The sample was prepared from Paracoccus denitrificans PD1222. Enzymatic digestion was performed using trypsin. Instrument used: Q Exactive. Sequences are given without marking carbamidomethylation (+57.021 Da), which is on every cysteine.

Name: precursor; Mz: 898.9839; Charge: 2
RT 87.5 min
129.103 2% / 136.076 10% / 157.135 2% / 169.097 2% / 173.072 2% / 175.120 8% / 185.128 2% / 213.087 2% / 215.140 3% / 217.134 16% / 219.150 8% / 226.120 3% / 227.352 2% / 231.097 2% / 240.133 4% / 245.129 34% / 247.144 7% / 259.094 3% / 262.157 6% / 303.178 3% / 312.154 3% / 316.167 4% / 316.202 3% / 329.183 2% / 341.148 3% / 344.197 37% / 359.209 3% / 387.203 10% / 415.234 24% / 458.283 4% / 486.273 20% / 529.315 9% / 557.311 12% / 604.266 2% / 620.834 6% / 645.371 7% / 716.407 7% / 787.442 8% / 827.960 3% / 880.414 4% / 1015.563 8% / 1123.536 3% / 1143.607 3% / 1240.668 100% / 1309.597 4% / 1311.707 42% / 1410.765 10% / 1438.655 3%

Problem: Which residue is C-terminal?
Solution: Arginine (R)

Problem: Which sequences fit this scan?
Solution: AAPFVAPQDLAAAQSLAR
Estimated probability: 0.99

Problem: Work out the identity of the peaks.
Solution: {"y(12)": 1240.668, "y(13)": 1311.707, "int PFV": 344.197, "int PF": 245.129, "int APFV": 415.234, "b(5)": 486.273, "int PF-28": 217.134, "b(6)": 557.311, "b(4)": 387.203, "y(14)": 1410.765, "a(6)": 529.315, "y(1)": 175.120, "y(8)": 787.442, "y(10)": 1015.563, "y(6)": 645.371, "y(7)": 716.407, "y(12)^2": 620.834, "b(9)-17": 880.414, "b(3)": 240.133, "int APF": 316.167, "int PQ": 226.120, "a(4)": 359.209, "y(16)^2": 827.960, "int PQD": 341.148, "y(11)": 1143.607, "int QSL": 329.183, "int LA": 185.128, "int LA-28": 157.135, "int AP": 169.097}
Probably mixed in: FVIEGEGSVYIDADGAR/2 at m/z 899.44, with b(2) 247.144, y(3) 303.178, y(6) 604.266, y(11) 1123.536, y(14) 1438.655